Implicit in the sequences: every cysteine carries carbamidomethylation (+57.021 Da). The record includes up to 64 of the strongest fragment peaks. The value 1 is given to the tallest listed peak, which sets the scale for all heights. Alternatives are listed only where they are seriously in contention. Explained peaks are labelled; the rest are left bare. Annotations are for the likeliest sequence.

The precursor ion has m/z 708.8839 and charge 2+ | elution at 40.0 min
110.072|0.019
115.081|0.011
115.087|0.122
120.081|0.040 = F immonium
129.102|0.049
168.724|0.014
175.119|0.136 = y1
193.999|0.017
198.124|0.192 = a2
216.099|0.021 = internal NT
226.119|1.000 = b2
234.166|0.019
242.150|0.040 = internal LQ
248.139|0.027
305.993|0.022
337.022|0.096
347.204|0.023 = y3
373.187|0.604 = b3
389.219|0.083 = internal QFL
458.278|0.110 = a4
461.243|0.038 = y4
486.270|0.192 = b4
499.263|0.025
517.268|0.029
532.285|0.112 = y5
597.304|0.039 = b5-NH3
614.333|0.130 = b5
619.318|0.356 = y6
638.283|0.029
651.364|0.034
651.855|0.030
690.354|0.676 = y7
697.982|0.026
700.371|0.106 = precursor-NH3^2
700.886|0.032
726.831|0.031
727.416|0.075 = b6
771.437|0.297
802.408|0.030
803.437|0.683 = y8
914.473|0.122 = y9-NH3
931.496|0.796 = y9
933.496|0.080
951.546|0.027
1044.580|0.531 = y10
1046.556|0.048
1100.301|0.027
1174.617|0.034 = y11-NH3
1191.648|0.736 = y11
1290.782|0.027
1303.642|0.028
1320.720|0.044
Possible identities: {"PQFLQLASANTAR": "99%"}
Modified residues: none | Monoisotopic mass: 1415.7521 Da | Error: +0.8 ppm | Protein match: STAM-binding protein (STAMBP, O95630) | Protein positions: 265-277 | Species: Homo sapiens | Precursor neutral mass: 1415.753 Da | Order not fixed by the main ion series: P1-Q2, T11-A12

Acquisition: Organism of origin: Homo sapiens. Fragmentation was done with HCD.